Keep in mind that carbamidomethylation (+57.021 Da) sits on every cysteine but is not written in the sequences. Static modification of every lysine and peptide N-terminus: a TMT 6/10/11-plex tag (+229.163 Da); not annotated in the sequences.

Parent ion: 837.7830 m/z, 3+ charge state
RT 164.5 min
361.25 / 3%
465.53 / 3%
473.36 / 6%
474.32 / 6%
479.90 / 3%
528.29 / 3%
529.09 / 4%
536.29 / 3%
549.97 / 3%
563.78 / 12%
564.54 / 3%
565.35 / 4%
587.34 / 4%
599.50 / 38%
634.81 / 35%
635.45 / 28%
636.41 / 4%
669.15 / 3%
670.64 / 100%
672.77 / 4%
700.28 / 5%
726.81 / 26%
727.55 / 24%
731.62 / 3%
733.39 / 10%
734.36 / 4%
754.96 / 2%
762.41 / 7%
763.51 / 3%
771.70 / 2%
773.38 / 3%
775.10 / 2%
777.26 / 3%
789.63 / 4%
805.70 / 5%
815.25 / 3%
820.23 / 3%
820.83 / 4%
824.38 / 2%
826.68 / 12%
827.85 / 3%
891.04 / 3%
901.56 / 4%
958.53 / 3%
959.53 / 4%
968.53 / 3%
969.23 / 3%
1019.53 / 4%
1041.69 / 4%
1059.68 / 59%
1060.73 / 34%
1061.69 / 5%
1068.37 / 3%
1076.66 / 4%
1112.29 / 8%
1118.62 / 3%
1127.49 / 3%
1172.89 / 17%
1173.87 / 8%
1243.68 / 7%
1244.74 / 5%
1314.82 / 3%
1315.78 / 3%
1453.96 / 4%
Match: unknown

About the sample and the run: In terms of species, the sample is from Paratrimastix pyriformis. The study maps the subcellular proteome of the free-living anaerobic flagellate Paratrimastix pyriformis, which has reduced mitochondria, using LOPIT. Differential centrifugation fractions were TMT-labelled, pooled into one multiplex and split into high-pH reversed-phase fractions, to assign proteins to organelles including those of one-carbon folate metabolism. Conditions of this sample: material: cells; tmt channels: differential centrifugation subcellular fractions (LOPIT). The peptides come from proteins digested with trypsin. Spectra from Orbitrap Fusion, fragmentation method CID. Expect fragment mass errors of up to 0.5 m/z.